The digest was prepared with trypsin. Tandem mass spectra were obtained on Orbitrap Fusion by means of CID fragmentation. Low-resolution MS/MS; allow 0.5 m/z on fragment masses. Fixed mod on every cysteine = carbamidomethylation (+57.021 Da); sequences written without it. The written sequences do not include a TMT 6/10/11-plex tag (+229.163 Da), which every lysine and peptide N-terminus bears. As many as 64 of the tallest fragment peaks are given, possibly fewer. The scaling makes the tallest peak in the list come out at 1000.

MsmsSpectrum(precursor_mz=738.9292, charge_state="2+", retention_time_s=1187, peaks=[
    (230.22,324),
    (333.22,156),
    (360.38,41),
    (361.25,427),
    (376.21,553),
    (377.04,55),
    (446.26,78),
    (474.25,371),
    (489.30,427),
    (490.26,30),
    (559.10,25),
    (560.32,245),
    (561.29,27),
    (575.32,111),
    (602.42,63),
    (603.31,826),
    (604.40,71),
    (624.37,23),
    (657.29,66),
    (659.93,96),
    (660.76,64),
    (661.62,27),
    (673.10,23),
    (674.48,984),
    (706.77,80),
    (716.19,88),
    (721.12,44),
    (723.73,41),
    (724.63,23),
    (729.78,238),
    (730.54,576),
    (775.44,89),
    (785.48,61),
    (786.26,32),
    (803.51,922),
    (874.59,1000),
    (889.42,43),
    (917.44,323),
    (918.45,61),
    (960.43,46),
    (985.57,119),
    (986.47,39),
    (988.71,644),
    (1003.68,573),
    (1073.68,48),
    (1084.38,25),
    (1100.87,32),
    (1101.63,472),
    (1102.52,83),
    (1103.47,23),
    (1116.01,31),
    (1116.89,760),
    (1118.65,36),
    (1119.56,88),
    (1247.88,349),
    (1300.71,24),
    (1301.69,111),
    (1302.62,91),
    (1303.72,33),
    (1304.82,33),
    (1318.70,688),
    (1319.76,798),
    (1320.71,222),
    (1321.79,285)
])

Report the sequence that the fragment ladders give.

Converting the precursor at m/z 738.9292 (2+) to neutral mass gives 1475.844 Da.

y-ion ladder, read starting at the C-terminus, from H2O plus a proton (19.018):
y1 376.21: +357.19 = K(+229.16)
y2 489.30: +113.09 = L/I
y3 560.32: +71.02 = A
y4 674.48: +114.16 = N
y5 803.51: +129.03 = E
y6 874.59: +71.08 = A
y7 1003.68: +129.09 = E
y8 1116.89: +113.21 = L/I
Final y -> MH+: 359.96 = M with the terminal +229.16

b ladder as read from the N-terminus, with a proton (1.007) as the base:
b1 361.25: +360.24 = M with the terminal +229.16
b2 474.25: +113.00 = L/I
b3 603.31: +129.06 = E
b 917.44: +314.13 = a gap (could be Q + W, in either order)
b 988.71: +71.27 = A
b 1101.63: +112.92 = L/I
What is left from the last b ion to MH+ less water: 357.21 = K(+229.16)

The match is MLEAENALK (calculated mass 1475.842 Da). The steps do not tell L from I, so the letters chosen there are not shown by the ladders.

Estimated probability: 99%
Ions assigned: 376.21 is y1 | 489.30 is y2 | 560.32 is y3 | 674.48 is y4 | 803.51 is y5 | 874.59 is y6 | 1003.68 is y7 | 1116.89 is y8 | 559.10 is y8++ | 361.25 is b1 | 474.25 is b2 | 603.31 is b3 | 917.44 is b6 | 988.71 is b7 | 1101.63 is b8 | 985.57 is y7-H2O | 333.22 is a1 | 446.26 is a2 | 575.32 is a3 | 775.44 is a5 | 889.42 is a6 | 1073.68 is a8 | 729.78 is precursor-H2O++ | 377.04 is y1 isotope | 490.26 is y2 isotope | 561.29 is y3 isotope | 604.40 is b3 isotope | 918.45 is b6 isotope | 1102.52 is b8 isotope